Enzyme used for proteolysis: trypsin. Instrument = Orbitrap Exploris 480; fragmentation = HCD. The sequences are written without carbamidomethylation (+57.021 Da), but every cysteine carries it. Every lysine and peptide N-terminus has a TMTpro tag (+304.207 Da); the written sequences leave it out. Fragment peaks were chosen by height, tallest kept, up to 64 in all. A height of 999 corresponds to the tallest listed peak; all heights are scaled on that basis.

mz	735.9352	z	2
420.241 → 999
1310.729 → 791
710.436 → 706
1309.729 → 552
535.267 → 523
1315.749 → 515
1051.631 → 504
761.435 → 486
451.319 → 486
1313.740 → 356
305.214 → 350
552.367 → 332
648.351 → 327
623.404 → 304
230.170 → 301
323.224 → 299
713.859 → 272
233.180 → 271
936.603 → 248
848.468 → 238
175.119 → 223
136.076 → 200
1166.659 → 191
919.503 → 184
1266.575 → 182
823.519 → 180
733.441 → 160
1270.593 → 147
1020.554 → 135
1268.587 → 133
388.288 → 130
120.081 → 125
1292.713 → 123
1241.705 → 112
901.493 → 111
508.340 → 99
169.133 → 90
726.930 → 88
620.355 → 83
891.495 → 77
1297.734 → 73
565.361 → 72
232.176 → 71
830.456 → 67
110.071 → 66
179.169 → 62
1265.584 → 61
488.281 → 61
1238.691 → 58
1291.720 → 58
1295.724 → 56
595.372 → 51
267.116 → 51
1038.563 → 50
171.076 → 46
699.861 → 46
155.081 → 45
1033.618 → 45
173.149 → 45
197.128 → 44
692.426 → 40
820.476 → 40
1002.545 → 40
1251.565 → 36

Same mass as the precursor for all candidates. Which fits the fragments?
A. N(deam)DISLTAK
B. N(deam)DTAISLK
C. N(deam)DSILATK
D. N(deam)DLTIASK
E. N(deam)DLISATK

Select E (N(deam)DLISATK). b and y ions with a match: 10 for A, 6 for B, 10 for C, 8 for D and 14 for E.

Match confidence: confident, 99%
Fragment annotation: intact tag = 305.214, b1 = 420.241, y1 = 451.319, b2 = 535.267, y2 = 552.367, a3 = 620.355, y3 = 623.404, b3 = 648.351, y4-H2O = 692.426, y4 = 710.436, parent-H2O^2 = 726.930, a4 = 733.441, b4 = 761.435, a5 = 820.476, y5 = 823.519, b5-H2O = 830.456, b5 = 848.468, b6-H2O = 901.493, b6 = 919.503, y6 = 936.603, b7-H2O = 1002.545, b7 = 1020.554, y7-H2O = 1033.618, y7 = 1051.631